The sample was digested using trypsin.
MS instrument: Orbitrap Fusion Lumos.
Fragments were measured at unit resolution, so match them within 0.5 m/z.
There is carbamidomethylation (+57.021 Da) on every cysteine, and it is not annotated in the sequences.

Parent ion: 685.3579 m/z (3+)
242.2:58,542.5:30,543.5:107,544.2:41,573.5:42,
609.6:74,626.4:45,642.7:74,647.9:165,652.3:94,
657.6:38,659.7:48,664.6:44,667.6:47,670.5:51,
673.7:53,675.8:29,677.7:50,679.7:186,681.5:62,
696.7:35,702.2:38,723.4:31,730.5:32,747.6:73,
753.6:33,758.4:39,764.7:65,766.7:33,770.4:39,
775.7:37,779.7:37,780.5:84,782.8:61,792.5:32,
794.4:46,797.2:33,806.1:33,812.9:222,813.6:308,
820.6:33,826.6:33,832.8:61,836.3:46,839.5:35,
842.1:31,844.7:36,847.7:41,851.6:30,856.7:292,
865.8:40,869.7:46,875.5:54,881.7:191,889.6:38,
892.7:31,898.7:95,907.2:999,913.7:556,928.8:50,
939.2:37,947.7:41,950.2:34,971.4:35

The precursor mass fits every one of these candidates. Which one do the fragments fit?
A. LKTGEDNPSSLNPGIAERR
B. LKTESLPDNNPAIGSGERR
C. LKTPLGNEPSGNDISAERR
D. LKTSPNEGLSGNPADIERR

D
Count the b and y ions that match: 6 for A, 4 for B, 5 for C and 11 for D.

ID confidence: high, 99%
Ion assignments: b2 at 242.2 | y4 at 573.5 | y18^3 at 647.9 | p-H2O^3 at 679.7 | b7 at 770.4 | y15^2 at 812.9 | y16^2 or y7 at 856.7 | y17^2 at 907.2